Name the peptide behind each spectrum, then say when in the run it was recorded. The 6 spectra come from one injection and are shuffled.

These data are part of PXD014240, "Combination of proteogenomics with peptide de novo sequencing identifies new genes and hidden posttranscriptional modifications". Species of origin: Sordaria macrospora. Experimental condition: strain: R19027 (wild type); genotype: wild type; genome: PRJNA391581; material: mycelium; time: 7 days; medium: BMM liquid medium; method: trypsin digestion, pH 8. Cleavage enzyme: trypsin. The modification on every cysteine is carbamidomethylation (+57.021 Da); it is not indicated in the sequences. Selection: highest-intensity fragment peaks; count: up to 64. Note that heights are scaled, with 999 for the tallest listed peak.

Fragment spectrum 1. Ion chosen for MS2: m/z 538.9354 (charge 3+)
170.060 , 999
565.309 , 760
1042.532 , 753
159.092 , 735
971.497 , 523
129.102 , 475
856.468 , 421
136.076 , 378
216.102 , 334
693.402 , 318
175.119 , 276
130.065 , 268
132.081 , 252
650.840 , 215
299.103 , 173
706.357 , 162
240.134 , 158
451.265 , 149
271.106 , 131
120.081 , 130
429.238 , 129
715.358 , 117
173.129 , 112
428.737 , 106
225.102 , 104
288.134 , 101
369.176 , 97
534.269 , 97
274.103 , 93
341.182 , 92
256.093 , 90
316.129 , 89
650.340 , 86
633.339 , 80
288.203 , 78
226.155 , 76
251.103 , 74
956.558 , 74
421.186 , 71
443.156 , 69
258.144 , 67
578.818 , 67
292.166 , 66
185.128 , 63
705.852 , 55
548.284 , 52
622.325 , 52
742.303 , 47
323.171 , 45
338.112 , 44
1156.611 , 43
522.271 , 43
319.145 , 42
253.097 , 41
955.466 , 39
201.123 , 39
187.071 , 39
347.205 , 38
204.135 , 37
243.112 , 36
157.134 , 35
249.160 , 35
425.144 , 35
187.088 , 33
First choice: WEGSIADYKNYLR (prob. 99%)
Assignments:
170.060 , 999 unknown
565.309 , 760 y4+
1042.532 , 753 y8+
159.092 , 735 imm W
971.497 , 523 y7+
129.102 , 475 unknown
856.468 , 421 y6+
136.076 , 378 imm Y
216.102 , 334 unknown
693.402 , 318 y5+
175.119 , 276 y1+
130.065 , 268 unknown
132.081 , 252 unknown
650.840 , 215 unknown
299.103 , 173 unknown
706.357 , 162 unknown
240.134 , 158 int. GSI-H2O
451.265 , 149 y3+
271.106 , 131 unknown
120.081 , 130 unknown
429.238 , 129 unknown
715.358 , 117 unknown
173.129 , 112 int. SI-CO
428.737 , 106 y6++
225.102 , 104 unknown
288.134 , 101 a2+
369.176 , 97 unknown
534.269 , 97 unknown
274.103 , 93 int. EGS
341.182 , 92 unknown
256.093 , 90 int. EGS-H2O
316.129 , 89 b2+
650.340 , 86 y11++
633.339 , 80 unknown
288.203 , 78 y2+
226.155 , 76 unknown
251.103 , 74 unknown
956.558 , 74 unknown
421.186 , 71 unknown
443.156 , 69 unknown
258.144 , 67 int. GSI
578.818 , 67 unknown
292.166 , 66 int. YK
185.128 , 63 int. IA
705.852 , 55 y12-H2O++
548.284 , 52 y4-NH3+
622.325 , 52 unknown
742.303 , 47 unknown
323.171 , 45 unknown
338.112 , 44 unknown
1156.611 , 43 unknown
522.271 , 43 unknown
319.145 , 42 unknown
253.097 , 41 unknown
955.466 , 39 unknown
201.123 , 39 int. SI
187.071 , 39 int. EG
347.205 , 38 y5++
204.135 , 37 unknown
243.112 , 36 unknown
157.134 , 35 int. IA-CO
249.160 , 35 unknown
425.144 , 35 unknown
187.088 , 33 unknown
RT: 52.2 min

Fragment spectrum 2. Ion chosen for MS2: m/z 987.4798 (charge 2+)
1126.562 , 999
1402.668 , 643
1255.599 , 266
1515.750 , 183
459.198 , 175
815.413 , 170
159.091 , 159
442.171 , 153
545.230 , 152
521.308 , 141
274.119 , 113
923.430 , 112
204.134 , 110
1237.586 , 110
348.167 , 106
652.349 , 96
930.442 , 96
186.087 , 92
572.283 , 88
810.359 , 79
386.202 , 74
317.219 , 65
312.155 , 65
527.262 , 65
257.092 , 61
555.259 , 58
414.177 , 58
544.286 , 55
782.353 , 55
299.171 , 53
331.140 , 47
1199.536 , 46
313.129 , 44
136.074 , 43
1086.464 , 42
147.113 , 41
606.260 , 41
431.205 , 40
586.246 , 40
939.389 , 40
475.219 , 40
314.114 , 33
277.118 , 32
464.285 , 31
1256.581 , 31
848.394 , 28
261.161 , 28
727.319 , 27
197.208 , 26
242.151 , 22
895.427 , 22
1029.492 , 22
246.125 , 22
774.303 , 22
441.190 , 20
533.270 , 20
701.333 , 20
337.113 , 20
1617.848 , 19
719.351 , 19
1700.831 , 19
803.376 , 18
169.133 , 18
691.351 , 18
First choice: WSGQIFEPVDYMGFIGK (prob. 99%)
Assignments:
1126.562 , 999 y10+
1402.668 , 643 y12+
1255.599 , 266 y11+
1515.750 , 183 y13+
459.198 , 175 b4+
815.413 , 170 y7+
159.091 , 159 imm W
442.171 , 153 b4-NH3+
545.230 , 152 unknown
521.308 , 141 y5+
274.119 , 113 b2+
923.430 , 112 unknown
204.134 , 110 y2+
1237.586 , 110 y11-H2O+
348.167 , 106 unknown
652.349 , 96 y6+
930.442 , 96 y8+
186.087 , 92 int. GQ
572.283 , 88 b5+
810.359 , 79 unknown
386.202 , 74 int. SGQI
317.219 , 65 y3+
312.155 , 65 int. PVD
527.262 , 65 unknown
257.092 , 61 unknown
555.259 , 58 b5-NH3+
414.177 , 58 unknown
544.286 , 55 a5+
782.353 , 55 unknown
299.171 , 53 int. GQI
331.140 , 47 b3+
1199.536 , 46 unknown
313.129 , 44 b3-H2O+
136.074 , 43 imm Y
1086.464 , 42 unknown
147.113 , 41 y1+
606.260 , 41 int. PVDYM
431.205 , 40 a4+
586.246 , 40 unknown
939.389 , 40 unknown
475.219 , 40 int. PVDY
314.114 , 33 unknown
277.118 , 32 int. FE
464.285 , 31 y4+
1256.581 , 31 unknown
848.394 , 28 b7+
261.161 , 28 int. IF
727.319 , 27 unknown
197.208 , 26 unknown
242.151 , 22 int. QI
895.427 , 22 unknown
1029.492 , 22 unknown
246.125 , 22 a2+
774.303 , 22 unknown
441.190 , 20 b4-H2O+
533.270 , 20 unknown
701.333 , 20 unknown
337.113 , 20 unknown
1617.848 , 19 unknown
719.351 , 19 b6+
1700.831 , 19 y15+
803.376 , 18 unknown
169.133 , 18 unknown
691.351 , 18 unknown
RT: 94.7 min

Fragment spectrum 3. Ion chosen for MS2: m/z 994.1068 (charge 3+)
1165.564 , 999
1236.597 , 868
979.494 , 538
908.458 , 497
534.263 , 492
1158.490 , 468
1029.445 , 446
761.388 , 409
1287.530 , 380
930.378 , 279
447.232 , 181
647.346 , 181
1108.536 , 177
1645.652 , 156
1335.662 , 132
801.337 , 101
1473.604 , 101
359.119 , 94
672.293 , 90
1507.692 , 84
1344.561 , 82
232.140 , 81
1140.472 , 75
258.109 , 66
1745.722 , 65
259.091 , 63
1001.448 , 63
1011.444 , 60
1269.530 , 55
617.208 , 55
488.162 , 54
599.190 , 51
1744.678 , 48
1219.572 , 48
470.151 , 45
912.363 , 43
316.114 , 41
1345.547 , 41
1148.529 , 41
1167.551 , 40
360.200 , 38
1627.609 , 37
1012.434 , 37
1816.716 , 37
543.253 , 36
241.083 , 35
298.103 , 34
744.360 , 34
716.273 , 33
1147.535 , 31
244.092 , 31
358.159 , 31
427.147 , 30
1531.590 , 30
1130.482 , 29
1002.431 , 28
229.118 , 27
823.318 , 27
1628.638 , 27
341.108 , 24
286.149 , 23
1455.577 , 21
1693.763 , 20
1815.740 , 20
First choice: EREQEEEVEEGEGDVAGEAFNISSQGR (prob. 99%)
Assignments:
1165.564 , 999 y11+
1236.597 , 868 y12+
979.494 , 538 y9+
908.458 , 497 y8+
534.263 , 492 y5+
1158.490 , 468 b9+
1029.445 , 446 b8+
761.388 , 409 y7+
1287.530 , 380 b10+
930.378 , 279 b7+
447.232 , 181 y4+
647.346 , 181 y6+
1108.536 , 177 y10+
1645.652 , 156 b14+
1335.662 , 132 y13+
801.337 , 101 b6+
1473.604 , 101 b12+
359.119 , 94 int. GEGD
672.293 , 90 b5+
1507.692 , 84 unknown
1344.561 , 82 b11+
232.140 , 81 y2+
1140.472 , 75 b9-H2O+
258.109 , 66 int. EQ
1745.722 , 65 unknown
259.091 , 63 int. EE
1001.448 , 63 a8+
1011.444 , 60 b8-H2O+
1269.530 , 55 b10-H2O+
617.208 , 55 unknown
488.162 , 54 unknown
599.190 , 51 unknown
1744.678 , 48 unknown
1219.572 , 48 y12-NH3+
470.151 , 45 unknown
912.363 , 43 b7-H2O+
316.114 , 41 int. EEG
1345.547 , 41 unknown
1148.529 , 41 y11-NH3+
1167.551 , 40 unknown
360.200 , 38 y3+
1627.609 , 37 unknown
1012.434 , 37 unknown
1816.716 , 37 unknown
543.253 , 36 b4+
241.083 , 35 int. EE-H2O
298.103 , 34 int. EEG-H2O
744.360 , 34 y7-NH3+
716.273 , 33 unknown
1147.535 , 31 unknown
244.092 , 31 int. GEG
358.159 , 31 int. EEV
427.147 , 30 unknown
1531.590 , 30 unknown
1130.482 , 29 unknown
1002.431 , 28 unknown
229.118 , 27 int. EV
823.318 , 27 b14++
1628.638 , 27 unknown
341.108 , 24 unknown
286.149 , 23 b2+
1455.577 , 21 b12-H2O+
1693.763 , 20 y17+
1815.740 , 20 b16+
RT: 49.3 min

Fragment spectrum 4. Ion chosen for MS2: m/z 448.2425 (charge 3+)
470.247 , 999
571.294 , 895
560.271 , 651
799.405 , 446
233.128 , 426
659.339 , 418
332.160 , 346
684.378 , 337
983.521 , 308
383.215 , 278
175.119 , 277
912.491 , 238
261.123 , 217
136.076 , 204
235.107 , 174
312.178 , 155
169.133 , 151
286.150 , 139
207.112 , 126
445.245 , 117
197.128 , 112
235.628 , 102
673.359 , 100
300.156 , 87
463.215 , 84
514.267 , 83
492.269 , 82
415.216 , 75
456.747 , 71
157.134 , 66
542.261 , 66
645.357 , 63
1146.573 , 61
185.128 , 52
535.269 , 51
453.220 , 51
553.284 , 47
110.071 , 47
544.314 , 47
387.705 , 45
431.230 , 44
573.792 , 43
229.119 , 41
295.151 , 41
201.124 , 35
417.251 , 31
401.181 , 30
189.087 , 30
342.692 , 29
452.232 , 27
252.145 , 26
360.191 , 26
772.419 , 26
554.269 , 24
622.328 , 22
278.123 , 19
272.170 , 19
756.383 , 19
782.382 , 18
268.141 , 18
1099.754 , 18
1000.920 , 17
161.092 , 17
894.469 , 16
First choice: VPYALDITSAHR (prob. 99%)
Assignments:
470.247 , 999 y4+
571.294 , 895 y5+
560.271 , 651 int. PYALD
799.405 , 446 y7+
233.128 , 426 int. PY-CO
659.339 , 418 b6+
332.160 , 346 int. PYA
684.378 , 337 y6+
983.521 , 308 y9+
383.215 , 278 y3+
175.119 , 277 y1+
912.491 , 238 y8+
261.123 , 217 int. PY
136.076 , 204 imm Y
235.107 , 174 int. YA
312.178 , 155 y2+
169.133 , 151 a2+
286.150 , 139 y5++
207.112 , 126 int. YA-CO
445.245 , 117 int. PYAL
197.128 , 112 b2+
235.628 , 102 y4++
673.359 , 100 int. PYALDI
300.156 , 87 int. ALD
463.215 , 84 int. YALD
514.267 , 83 unknown
492.269 , 82 y9++
415.216 , 75 y11+++
456.747 , 71 y8++
157.134 , 66 int. AL-CO
542.261 , 66 unknown
645.357 , 63 unknown
1146.573 , 61 y10+
185.128 , 52 int. AL
535.269 , 51 unknown
453.220 , 51 y4-NH3+
553.284 , 47 y5-H2O+
110.071 , 47 imm H
544.314 , 47 b5+
387.705 , 45 unknown
431.230 , 44 b4+
573.792 , 43 y10++
229.119 , 41 int. LD
295.151 , 41 y2-NH3+
201.124 , 35 int. LD-CO
417.251 , 31 unknown
401.181 , 30 unknown
189.087 , 30 int. TS
342.692 , 29 y6++
452.232 , 27 y4-H2O+
252.145 , 26 unknown
360.191 , 26 b3+
772.419 , 26 b7+
554.269 , 24 y5-NH3+
622.328 , 22 y11++
278.123 , 19 unknown
272.170 , 19 unknown
756.383 , 19 unknown
782.382 , 18 y7-NH3+
268.141 , 18 unknown
1099.754 , 18 unknown
1000.920 , 17 unknown
161.092 , 17 int. TS-CO
894.469 , 16 y8-H2O+
RT: 39.3 min

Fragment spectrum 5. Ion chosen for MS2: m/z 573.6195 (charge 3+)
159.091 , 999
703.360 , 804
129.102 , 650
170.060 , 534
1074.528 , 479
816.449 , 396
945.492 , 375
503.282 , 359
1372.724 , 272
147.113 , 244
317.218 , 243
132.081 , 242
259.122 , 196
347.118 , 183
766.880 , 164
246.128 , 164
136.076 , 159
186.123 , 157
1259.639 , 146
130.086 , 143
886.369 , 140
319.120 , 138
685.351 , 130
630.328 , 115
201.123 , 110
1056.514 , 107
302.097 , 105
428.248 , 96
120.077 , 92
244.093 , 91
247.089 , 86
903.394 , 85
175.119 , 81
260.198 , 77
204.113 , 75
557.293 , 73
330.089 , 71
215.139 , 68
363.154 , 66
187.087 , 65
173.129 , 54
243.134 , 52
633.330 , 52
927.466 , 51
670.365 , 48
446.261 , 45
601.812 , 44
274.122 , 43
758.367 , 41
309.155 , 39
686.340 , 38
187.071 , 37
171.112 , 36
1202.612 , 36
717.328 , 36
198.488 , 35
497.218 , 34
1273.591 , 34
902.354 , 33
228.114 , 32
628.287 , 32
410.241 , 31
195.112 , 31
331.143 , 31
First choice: WCLGKEEIEAGEGLK (prob. 99%)
Assignments:
159.091 , 999 imm W
703.360 , 804 y7+
129.102 , 650 y1-H2O+
170.060 , 534 unknown
1074.528 , 479 y10+
816.449 , 396 y8+
945.492 , 375 y9+
503.282 , 359 y5+
1372.724 , 272 y13+
147.113 , 244 y1+
317.218 , 243 y3+
132.081 , 242 unknown
259.122 , 196 unknown
347.118 , 183 b2+
766.880 , 164 y14++
246.128 , 164 int. CL-CO
136.076 , 159 unknown
186.123 , 157 int. GK
1259.639 , 146 y12+
130.086 , 143 y1-NH3+
886.369 , 140 b7-NH3+
319.120 , 138 a2+
685.351 , 130 y7-H2O+
630.328 , 115 y12++
201.123 , 110 unknown
1056.514 , 107 y10-H2O+
302.097 , 105 unknown
428.248 , 96 y4-H2O+
120.077 , 92 unknown
244.093 , 91 int. GEG
247.089 , 86 unknown
903.394 , 85 b7+
175.119 , 81 unknown
260.198 , 77 y2+
204.113 , 75 unknown
557.293 , 73 y6-NH3+
330.089 , 71 unknown
215.139 , 68 int. EI-CO
363.154 , 66 unknown
187.087 , 65 unknown
173.129 , 54 unknown
243.134 , 52 int. EI
633.330 , 52 unknown
927.466 , 51 y9-H2O+
670.365 , 48 unknown
446.261 , 45 y4+
601.812 , 44 y11++
274.122 , 43 int. CL
758.367 , 41 y14-NH3++
309.155 , 39 unknown
686.340 , 38 y7-NH3+
187.071 , 37 int. GE
171.112 , 36 int. LG
1202.612 , 36 y11+
717.328 , 36 unknown
198.488 , 35 unknown
497.218 , 34 unknown
1273.591 , 34 b11+
902.354 , 33 unknown
228.114 , 32 unknown
628.287 , 32 b5-NH3+
410.241 , 31 unknown
195.112 , 31 unknown
331.143 , 31 int. CLG
RT: 46.9 min

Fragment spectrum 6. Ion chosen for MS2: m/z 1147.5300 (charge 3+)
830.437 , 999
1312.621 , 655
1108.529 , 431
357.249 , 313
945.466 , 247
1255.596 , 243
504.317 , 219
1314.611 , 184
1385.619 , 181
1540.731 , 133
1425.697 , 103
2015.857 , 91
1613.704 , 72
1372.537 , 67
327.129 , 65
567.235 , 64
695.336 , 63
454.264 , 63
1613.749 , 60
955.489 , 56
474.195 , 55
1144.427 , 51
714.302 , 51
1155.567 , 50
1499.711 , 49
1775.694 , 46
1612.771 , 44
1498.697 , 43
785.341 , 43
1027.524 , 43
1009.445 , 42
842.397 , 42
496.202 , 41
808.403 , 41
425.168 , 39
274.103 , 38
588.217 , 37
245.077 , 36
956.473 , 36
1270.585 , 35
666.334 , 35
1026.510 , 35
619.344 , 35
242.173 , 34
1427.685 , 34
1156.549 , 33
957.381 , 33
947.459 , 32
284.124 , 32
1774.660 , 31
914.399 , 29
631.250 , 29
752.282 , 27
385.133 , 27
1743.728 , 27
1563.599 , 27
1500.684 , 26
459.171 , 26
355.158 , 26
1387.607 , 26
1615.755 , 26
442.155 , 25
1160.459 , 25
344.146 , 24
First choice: IKPDPDAAFAEDDLDESADLGFYDPNDFPLK (prob. 99%)
Assignments:
830.437 , 999 y7+
1312.621 , 655 y11+
1108.529 , 431 y9+
357.249 , 313 y3+
945.466 , 247 y8+
1255.596 , 243 y10+
504.317 , 219 y4+
1314.611 , 184 unknown
1385.619 , 181 b13+
1540.731 , 133 y13+
1425.697 , 103 y12+
2015.857 , 91 b19+
1613.704 , 72 unknown
1372.537 , 67 unknown
327.129 , 65 int. DPN
567.235 , 64 int. PDPDAA
695.336 , 63 unknown
454.264 , 63 b4+
1613.749 , 60 unknown
955.489 , 56 b9+
474.195 , 55 int. PNDF
1144.427 , 51 unknown
714.302 , 51 unknown
1155.567 , 50 b11+
1499.711 , 49 b14+ M+1
1775.694 , 46 unknown
1612.771 , 44 unknown
1498.697 , 43 b14+
785.341 , 43 unknown
1027.524 , 43 unknown
1009.445 , 42 unknown
842.397 , 42 unknown
496.202 , 41 int. PDPDA
808.403 , 41 unknown
425.168 , 39 int. PDPD
274.103 , 38 int. SAD
588.217 , 37 unknown
245.077 , 36 int. ED
956.473 , 36 unknown
1270.585 , 35 b12+
666.334 , 35 unknown
1026.510 , 35 unknown
619.344 , 35 y5+
242.173 , 34 unknown
1427.685 , 34 unknown
1156.549 , 33 unknown
957.381 , 33 unknown
947.459 , 32 unknown
284.124 , 32 int. PDA
1774.660 , 31 unknown
914.399 , 29 unknown
631.250 , 29 unknown
752.282 , 27 unknown
385.133 , 27 unknown
1743.728 , 27 unknown
1563.599 , 27 unknown
1500.684 , 26 unknown
459.171 , 26 int. DDLD
355.158 , 26 int. PDAA
1387.607 , 26 unknown
1615.755 , 26 unknown
442.155 , 25 int. DPND
1160.459 , 25 unknown
344.146 , 24 int. DDL
RT: 89.9 min